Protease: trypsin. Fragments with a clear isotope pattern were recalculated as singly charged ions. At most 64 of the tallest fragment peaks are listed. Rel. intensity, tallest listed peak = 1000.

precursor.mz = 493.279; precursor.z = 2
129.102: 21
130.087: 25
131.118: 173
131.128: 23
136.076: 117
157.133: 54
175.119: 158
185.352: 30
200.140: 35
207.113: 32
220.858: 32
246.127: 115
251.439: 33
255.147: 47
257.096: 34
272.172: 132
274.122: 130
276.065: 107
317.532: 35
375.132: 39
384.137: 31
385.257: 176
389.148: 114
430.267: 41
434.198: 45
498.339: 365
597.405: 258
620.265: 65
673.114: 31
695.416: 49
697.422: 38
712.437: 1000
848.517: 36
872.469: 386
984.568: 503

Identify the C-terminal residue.
R (arginine).

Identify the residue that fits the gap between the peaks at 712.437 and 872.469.
The gap is 160.032, which matches cysteine (C) with carbamidomethylation, residue mass 160.031.

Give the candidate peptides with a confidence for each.
LC[+57.0215]DVILPR - confident, 99%

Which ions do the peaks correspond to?
175.119,y(1)
246.127,a(2)
255.147,y(2)-NH3
272.172,y(2)
274.122,b(2)
276.065,int C[+57.0215]D
375.132,int C[+57.0215]DV
385.257,y(3)
389.148,b(3)
498.339,y(4)
597.405,y(5)
695.416,y(6)-NH3
712.437,y(6)
872.469,y(7)

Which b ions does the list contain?
b2 and b3.

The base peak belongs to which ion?
m/z 712.437, ion y(6), the last 6 residues (DVILPR), charge 1+.